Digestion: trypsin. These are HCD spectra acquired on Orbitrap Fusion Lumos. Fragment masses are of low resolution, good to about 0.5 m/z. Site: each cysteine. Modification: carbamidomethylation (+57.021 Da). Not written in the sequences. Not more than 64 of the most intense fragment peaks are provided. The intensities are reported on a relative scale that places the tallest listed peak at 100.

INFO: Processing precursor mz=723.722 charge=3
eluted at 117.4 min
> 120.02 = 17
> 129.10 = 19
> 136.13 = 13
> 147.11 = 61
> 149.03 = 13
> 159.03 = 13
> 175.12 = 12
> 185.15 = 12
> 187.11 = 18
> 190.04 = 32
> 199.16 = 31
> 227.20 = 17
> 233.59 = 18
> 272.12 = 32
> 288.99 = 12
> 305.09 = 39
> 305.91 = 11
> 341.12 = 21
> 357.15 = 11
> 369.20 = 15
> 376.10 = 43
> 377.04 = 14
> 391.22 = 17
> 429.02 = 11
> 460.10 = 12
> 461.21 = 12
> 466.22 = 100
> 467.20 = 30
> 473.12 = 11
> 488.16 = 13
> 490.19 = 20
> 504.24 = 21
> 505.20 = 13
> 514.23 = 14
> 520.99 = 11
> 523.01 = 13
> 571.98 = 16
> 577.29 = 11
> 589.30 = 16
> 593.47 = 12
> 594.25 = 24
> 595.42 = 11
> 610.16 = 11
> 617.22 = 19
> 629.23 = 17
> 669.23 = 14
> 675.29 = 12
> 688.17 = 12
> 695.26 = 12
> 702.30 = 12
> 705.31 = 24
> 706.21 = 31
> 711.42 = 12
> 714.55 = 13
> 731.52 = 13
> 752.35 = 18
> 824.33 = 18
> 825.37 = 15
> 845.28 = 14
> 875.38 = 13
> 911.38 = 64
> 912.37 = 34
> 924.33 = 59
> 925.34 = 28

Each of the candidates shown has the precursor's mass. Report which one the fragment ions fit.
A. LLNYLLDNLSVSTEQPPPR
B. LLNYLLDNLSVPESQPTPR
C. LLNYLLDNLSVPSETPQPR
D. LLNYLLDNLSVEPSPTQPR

A fits best. A count of matched b and y ions gives 15 for A, 10 for B, 9 for C and 10 for D.

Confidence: firm
Fragment matches: [(136.13, "imm(Y)"), (175.12, "y1+"), (185.15, "y3++"), (199.16, "a2+"), (233.59, "y4++"), (272.12, "y2+"), (341.12, "b3+"), (369.20, "y3+"), (466.22, "y4+"), (467.20, "y4+ 13C"), (504.24, "b4+"), (589.30, "a5+"), (594.25, "y5+"), (595.42, "y5+ 13C"), (617.22, "b5+"), (705.31, "y6-H2O+"), (824.33, "y7+"), (911.38, "y8+"), (912.37, "y8+ 13C")]